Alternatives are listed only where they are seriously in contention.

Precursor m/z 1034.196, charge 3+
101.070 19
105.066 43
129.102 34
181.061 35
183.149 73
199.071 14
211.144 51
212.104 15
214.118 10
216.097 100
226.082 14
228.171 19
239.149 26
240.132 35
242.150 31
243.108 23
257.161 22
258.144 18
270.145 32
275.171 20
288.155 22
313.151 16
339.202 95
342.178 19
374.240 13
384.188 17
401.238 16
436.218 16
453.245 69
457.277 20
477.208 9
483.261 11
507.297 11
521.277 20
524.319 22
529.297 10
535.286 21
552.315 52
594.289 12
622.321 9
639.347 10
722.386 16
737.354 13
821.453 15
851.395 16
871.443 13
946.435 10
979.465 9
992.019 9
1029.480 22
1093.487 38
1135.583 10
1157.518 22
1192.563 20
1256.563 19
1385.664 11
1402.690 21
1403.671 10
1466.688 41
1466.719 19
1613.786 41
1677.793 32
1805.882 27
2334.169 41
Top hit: SQPLQNVSTVLQKPNPLYNQNTDM[+15.9949]VQK
How sure: 0.99
Other contenders: none in contention
Matched intensity: 58% | Backbone bonds with an ion: 14 of 26
Labelled peaks: y2 at 275.171, y3 at 374.240, y4 at 521.277, y6 at 737.354, y7 at 851.395, y8 at 979.465, y9 at 1093.487, y10 at 1256.563, y12 at 1466.688, y14 at 1677.793, y15 at 1805.882, y20 at 2334.169, b2 at 216.097, b3 at 313.151, y1-18 at 129.102, y2-18 at 257.161, y2-17 at 258.144, y4-64 at 457.277, y10-64 at 1192.563, y12-64 at 1402.690, y14-64 at 1613.786, b2-17 at 199.071, int VST-18 at 270.145, int VST at 288.155, int QPL at 339.202, int QNV at 342.178, int STVL at 401.238, int PLQN at 453.245, int PLQNV at 552.315, int PLQNVS at 639.347, Imm-Q at 101.070

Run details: The study provides deep-scale proteomes of cell lines used in SARS-CoV-2 research (Calu-3, Caco-2, ACE2-transfected A549 and Vero E6) and follows proteome changes in Vero E6 cells on viral infection. It also builds spectral libraries for DIA and PRM assays of SARS-CoV-2 proteins. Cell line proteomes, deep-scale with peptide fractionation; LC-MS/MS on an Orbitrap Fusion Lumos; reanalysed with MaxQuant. Proteins were digested with trypsin. The instrument was Orbitrap Fusion Lumos.